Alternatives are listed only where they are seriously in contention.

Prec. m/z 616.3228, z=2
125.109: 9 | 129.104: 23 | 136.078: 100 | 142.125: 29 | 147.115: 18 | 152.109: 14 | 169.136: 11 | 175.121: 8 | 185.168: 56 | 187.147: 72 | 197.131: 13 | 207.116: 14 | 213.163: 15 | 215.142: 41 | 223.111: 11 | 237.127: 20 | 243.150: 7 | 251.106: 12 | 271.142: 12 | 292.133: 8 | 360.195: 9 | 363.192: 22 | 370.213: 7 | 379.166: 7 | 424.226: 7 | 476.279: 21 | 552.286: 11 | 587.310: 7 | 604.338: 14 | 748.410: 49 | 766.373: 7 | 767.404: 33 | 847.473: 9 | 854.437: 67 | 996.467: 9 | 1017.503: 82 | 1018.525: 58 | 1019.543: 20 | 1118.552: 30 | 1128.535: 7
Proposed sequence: LTYSYQLSEK (confident)
Molecular formula: C56H86N12O19
Calculated mass: 1230.6132 Da
Bond coverage: 8 of 9
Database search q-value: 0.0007
Protein match: Cadmium-translocating P-type ATPase (cadA, A0A7Z8G4N3)
Residues: 559-568
Matched peaks: 129.104 = y1-H2O, 136.078 = imm Y, 147.115 = y1, 187.147 = a2, 197.131 = b2-H2O, 215.142 = b2, 223.111 = internal-YS-CO, 251.106 = internal-YS, 292.133 = internal-YQ, 360.195 = b3-H2O, 363.192 = y3, 379.166 = internal-SYQ, 476.279 = y4, 587.310 = y5-NH3, 604.338 = y5, 767.404 = y6, 854.437 = y7, 1017.503 = y8, 1118.552 = y9

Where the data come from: Experimental condition: material: bacterial cells; medium: meat simulation medium; time: exponential growth phase. Protease for the digest: trypsin. Fragment spectra were generated by HCD and measured on Q Exactive HF-X.